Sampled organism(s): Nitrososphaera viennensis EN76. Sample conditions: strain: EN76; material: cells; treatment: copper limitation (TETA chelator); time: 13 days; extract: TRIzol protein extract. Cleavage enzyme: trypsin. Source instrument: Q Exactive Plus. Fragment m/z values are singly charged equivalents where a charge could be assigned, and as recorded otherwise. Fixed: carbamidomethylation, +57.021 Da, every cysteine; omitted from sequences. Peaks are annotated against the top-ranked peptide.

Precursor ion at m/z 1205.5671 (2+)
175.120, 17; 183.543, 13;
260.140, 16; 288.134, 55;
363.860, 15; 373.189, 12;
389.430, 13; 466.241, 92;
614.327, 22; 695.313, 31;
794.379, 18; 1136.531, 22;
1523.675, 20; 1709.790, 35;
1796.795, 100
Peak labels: 175.120 [y1 +R], 466.241 [y4 +GAY], 695.313 [y6 +ND], 794.379 [y7 +V], 1136.531 [y10 +NVE], 1523.675 [y13 +MQQ], 1709.790 [y14 +W], 1796.795 [y15 +S], 288.134 [b2 +TW], 614.327 [b5 +LNV], 260.140 [a2], 373.189 [internal VSW]
Peptide candidates:
#1 TWLNVSWMQQNVEVNDGAYR 90%
Mods: none | Precursor mass error: +1.0 ppm | Explained intensity: 92% | Observed mass: 2409.120 Da | Residues whose order the peaks leave open: T1-W2, L3-V5, M8-Q10, N11-E13, N15-D16, G17-Y19